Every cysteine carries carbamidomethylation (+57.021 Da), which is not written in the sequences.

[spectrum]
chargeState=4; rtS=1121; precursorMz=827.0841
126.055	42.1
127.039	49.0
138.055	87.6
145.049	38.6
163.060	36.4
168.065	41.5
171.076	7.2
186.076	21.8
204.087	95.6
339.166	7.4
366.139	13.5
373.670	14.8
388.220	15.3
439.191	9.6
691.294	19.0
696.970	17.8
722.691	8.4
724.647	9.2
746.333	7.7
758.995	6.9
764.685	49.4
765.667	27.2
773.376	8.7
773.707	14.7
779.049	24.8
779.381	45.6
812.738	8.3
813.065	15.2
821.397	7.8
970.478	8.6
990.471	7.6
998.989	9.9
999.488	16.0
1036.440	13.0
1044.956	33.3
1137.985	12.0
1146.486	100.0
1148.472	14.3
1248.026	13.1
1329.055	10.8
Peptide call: no peptide assigned
Observed mass: 3304.307 Da

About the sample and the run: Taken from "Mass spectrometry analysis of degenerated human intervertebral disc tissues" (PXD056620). The sample is from Homo sapiens. Recorded for this sample: material: intervertebral disc; clinical group: degenerative disc disease. The sample was digested using trypsin. Fragmentation: HCD; instrument: Q Exactive HF.